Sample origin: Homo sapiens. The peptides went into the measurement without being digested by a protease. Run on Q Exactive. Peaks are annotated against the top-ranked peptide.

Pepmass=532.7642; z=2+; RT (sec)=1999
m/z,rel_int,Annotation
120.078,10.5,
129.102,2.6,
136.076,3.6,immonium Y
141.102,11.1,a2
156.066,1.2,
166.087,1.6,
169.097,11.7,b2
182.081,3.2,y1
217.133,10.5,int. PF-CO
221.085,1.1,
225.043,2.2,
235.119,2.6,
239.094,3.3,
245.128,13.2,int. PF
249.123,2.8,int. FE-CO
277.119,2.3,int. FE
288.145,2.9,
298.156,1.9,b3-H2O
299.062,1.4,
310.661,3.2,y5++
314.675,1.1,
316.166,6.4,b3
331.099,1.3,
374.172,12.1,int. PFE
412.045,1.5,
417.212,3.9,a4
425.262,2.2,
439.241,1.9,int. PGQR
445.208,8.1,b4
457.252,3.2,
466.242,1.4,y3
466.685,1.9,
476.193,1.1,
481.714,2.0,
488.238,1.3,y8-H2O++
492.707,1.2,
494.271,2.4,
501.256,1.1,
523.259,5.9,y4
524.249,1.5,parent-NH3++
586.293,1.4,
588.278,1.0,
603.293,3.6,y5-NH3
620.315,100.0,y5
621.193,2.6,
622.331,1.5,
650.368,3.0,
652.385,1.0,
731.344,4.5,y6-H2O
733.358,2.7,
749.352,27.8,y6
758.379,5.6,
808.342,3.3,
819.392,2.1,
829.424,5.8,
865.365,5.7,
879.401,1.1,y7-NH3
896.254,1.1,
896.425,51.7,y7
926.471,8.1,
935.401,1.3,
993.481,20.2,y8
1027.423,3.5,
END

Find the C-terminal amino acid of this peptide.
Tyrosine (Y)

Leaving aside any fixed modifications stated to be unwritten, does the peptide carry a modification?
No, nothing to report.

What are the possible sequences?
{"APFEPGQRY": "99%"}

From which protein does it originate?
GEM-interacting protein (GMIP, Q9P107), residues 337 to 345.

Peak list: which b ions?
b2, b3 and b4.

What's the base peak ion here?
m/z 620.315 is identified as y5, representing the last 5 residues (PGQRY), charge 1+.

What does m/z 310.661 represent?
The peak at m/z 310.661 is the ion y5++, which here means the last 5 residues (PGQRY), charge 2+.